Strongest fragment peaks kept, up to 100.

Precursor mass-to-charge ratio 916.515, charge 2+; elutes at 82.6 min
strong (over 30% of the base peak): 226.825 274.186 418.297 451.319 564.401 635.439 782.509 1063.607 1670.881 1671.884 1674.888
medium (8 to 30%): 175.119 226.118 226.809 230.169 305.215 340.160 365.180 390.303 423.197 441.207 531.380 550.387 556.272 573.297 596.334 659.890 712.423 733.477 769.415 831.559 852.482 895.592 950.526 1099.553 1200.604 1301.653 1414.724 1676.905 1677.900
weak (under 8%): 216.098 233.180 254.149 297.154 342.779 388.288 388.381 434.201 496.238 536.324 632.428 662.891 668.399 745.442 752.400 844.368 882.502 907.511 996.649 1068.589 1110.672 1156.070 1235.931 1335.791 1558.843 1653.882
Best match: (+304.21)-LLTTCNIPVPSDVR [99%]
PTMs: a TMTpro tag on the N-terminus
Chemical formula: C74[13C]7H139N19[15N]2O24S
Calculated mass: 1831.0198 Da
Bond coverage: 9 of 13
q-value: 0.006
Residues the ladder does not order: C5-N6, P8-V9, P10-D12
Marked peaks:
175.119	y1
274.186	y2
305.215	cleaved tag
390.303	a1
418.297	b1
496.238	int. PVPSD
531.380	b2
556.272	y5-NH3
573.297	y5
632.428	b3
733.477	b4
769.415	y7
882.502	y8
907.511	precursor-H2O^2
950.526	b6
1063.607	b7
1099.553	y10
1200.604	y11
1301.653	y12
1414.724	y13
1558.843	b12

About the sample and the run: Proteolysis: trypsin. Acquisition instrument: Orbitrap Fusion Lumos.